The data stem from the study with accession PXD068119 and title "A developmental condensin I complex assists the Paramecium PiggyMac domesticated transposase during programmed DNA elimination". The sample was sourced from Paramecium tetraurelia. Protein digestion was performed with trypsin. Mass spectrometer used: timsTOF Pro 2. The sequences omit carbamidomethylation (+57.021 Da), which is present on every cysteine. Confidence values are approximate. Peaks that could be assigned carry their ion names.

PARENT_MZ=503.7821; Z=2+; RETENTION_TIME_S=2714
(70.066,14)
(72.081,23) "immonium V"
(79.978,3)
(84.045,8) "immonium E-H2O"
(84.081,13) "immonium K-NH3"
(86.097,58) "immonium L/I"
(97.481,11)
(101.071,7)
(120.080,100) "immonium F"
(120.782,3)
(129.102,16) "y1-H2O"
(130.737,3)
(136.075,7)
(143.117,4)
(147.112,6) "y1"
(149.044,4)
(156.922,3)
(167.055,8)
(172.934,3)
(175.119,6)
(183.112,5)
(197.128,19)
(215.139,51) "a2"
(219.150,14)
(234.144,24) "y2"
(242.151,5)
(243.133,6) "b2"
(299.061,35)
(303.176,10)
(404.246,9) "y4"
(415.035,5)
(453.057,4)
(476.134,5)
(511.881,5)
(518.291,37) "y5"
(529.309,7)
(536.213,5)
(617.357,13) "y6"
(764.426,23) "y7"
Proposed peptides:
1. ELFVNGISK: 99%
Chemical formula: C46H75N11O14 | Calculated mass: 1005.5495 Da | Share of listed intensity explained: 66% | Bonds covered: 6 of 8 | Protein: RRM domain-containing protein (GSPATT00023532001, A0E4Y9) | Position in protein: 153-161